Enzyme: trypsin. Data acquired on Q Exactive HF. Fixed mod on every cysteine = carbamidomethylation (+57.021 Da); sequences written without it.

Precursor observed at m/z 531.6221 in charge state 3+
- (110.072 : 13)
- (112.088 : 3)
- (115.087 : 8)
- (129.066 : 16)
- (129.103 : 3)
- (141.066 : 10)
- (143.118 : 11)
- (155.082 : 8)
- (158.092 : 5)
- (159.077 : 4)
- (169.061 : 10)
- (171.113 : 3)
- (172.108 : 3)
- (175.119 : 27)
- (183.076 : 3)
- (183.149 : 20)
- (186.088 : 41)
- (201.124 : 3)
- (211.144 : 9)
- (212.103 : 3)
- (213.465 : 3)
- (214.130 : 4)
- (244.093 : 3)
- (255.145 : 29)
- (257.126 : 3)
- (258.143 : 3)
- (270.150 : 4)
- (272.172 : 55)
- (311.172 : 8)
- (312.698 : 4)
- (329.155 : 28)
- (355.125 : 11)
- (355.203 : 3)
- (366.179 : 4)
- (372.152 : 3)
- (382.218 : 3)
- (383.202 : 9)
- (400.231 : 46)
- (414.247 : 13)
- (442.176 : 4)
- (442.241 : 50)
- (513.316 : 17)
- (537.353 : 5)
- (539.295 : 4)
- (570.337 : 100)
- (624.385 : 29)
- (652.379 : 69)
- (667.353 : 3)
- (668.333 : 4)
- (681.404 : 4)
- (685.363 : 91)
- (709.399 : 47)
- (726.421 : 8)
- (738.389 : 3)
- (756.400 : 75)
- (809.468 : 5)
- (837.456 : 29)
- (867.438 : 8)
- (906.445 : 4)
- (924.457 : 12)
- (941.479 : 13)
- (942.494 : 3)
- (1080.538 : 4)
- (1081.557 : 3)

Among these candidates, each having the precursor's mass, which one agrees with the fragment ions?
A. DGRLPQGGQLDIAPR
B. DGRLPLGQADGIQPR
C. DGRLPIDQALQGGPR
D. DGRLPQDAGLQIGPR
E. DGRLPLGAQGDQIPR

Candidate B: DGRLPLGQADGIQPR. The b and y ion matches total 8 for A, 17 for B, 8 for C, 8 for D and 13 for E.

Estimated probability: 99%
Interpreted peaks:
- imm(R-NH3), 112.09
- internal LG-CO, 143.12
- y1-NH3, 158.09
- internal LG, 171.11
- y1, 175.12
- internal LP-CO, 183.15
- internal GQ, 186.09
- internal LP, 211.14
- internal GR, 214.13
- internal ADG, 244.09
- y2-NH3, 255.15
- internal GQA, 257.13
- b5²⁺, 270.15
- y2, 272.17
- b3, 329.16
- b7²⁺, 355.20
- internal GQAD, 372.15
- y3-H2O, 382.22
- y3-NH3, 383.20
- y3, 400.23
- a4, 414.25
- b4, 442.24
- y4, 513.32
- b5, 539.30
- y5, 570.34
- a6, 624.39
- b6, 652.38
- y6-H2O, 667.35
- y6-NH3, 668.33
- a7, 681.40
- y6, 685.36
- b7, 709.40
- y7-H2O, 738.39
- y7, 756.40
- a8, 809.47
- b8, 837.46
- y8-NH3, 867.44
- y9-NH3, 924.46
- y9, 941.48
- b11, 1080.54